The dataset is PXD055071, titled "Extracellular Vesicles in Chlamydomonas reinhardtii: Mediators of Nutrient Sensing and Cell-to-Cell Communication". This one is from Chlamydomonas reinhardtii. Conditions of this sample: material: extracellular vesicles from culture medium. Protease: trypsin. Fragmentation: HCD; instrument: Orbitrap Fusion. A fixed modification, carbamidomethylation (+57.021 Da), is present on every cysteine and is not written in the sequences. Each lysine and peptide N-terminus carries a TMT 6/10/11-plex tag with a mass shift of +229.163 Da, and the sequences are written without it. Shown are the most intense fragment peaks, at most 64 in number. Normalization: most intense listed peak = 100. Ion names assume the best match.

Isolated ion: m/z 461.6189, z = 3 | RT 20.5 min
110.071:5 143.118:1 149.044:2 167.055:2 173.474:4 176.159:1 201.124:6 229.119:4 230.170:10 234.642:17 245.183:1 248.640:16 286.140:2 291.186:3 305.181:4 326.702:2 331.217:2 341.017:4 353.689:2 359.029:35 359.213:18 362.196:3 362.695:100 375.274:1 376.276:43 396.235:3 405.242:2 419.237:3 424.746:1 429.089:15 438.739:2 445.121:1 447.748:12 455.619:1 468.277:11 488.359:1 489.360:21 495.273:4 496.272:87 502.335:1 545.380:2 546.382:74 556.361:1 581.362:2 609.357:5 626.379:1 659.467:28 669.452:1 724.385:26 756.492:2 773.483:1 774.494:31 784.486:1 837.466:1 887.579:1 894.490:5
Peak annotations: 376.276 [y1 +K], 489.360 [y2 +L], 245.183 [y2^2], 546.382 [y3 +G], 659.467 [y4 +L], 774.494 [y5 +D], 887.579 [y6 +I], 359.213 [b1 +E], 496.272 [b2 +H], 248.640 [b2^2], 609.357 [b3 +I], 305.181 [b3^2], 724.385 [b4 +D], 362.695 [b4^2], 837.466 [b5 +L], 419.237 [b5^2], 894.490 [b6 +G], 447.748 [b6^2], 353.689 [b4-18^2], 438.739 [b6-18^2], 331.217 [a1], 468.277 [a2], 581.362 [a3], 455.619 [parent-18^3], 201.124 [int. ID-28], 229.119 [int. ID], 286.140 [int. DLG], 110.071 [imm(H)], 230.170 [whole tag]
Plausible peptides:
1. EHIDLGLK, 0.99
PTMs: only the fixed ones; Monoisotopic mass: 1381.8335 Da; Share of listed intensity explained: 82%; Cleavages seen: 7 of 7; Precursor neutral mass: 1381.835 Da; Order not fixed by the main ion series: none